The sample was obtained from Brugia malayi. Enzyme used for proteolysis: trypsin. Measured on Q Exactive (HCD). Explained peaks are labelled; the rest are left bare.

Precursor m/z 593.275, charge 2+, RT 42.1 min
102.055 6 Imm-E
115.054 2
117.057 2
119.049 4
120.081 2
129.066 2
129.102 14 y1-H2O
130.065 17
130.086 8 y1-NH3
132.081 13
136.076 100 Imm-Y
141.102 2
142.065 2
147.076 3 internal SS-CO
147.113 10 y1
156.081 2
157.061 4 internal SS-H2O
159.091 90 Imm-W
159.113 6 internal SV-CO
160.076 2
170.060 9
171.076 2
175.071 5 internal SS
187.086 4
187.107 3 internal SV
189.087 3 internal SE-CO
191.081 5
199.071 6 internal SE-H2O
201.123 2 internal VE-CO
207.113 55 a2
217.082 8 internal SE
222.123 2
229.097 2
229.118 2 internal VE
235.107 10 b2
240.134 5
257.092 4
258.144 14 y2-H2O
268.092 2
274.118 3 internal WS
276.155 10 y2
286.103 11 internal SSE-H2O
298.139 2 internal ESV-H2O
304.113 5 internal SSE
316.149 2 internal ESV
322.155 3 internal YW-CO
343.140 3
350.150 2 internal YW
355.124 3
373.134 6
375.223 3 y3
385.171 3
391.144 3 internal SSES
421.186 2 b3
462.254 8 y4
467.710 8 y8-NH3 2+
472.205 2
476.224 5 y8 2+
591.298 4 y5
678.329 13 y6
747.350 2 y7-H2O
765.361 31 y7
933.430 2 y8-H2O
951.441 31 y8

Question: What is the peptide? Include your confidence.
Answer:
  AYWSSESVEK (0.99)

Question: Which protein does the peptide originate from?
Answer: Bm4233, isoform a (bma-scl-11.3, A0A0J9Y762), residues 102 to 111; number of other genes with the same peptide: 2.